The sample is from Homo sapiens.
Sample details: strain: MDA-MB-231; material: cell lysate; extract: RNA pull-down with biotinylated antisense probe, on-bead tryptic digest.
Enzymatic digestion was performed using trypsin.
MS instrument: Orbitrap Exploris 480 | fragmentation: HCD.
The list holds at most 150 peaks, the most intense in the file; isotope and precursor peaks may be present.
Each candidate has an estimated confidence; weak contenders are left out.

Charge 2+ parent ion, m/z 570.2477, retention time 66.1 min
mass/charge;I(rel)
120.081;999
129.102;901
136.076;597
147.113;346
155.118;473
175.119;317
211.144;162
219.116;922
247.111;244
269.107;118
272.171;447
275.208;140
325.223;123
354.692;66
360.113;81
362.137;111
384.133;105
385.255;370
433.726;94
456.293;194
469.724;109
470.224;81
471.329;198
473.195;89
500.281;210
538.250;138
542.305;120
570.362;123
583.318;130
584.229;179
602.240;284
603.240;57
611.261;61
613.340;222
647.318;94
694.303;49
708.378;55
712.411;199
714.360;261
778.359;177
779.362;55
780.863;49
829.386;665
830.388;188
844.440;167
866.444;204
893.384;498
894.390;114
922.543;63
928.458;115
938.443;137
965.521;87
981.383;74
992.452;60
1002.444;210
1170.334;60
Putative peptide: M[Oxidation]VDMM[Oxidation]DLPR
Probability: 95%
Also possible: M[Oxidation]VDM[Oxidation]MDLPR [5%]
Same sequence; the site is what is uncertain.
Theoretical neutral mass: 1138.4821 Da; Precursor mass error: -1.1 ppm; Explained intensity: 41%; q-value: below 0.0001; Organism: Homo sapiens; Precursor neutral mass: 1138.481 Da; Residues the ladder does not order: none
Identified fragments (top candidate):
y_1 175.119
a_2 219.116
b_2 247.111
y_2 272.171
b_3 362.137
y_3 385.255
y_4 500.281
precursor-CH4SO++ 538.250
y_5-CH4SO 583.318
y_5 647.318
y_6-CH4SO 714.360
y_6 778.359
y_6 isotope 779.362
y_7-CH4SO 829.386
y_7-CH4SO isotope 830.388
y_7 893.384
y_7 isotope 894.390
y_8-CH4SO 928.458
y_8 992.452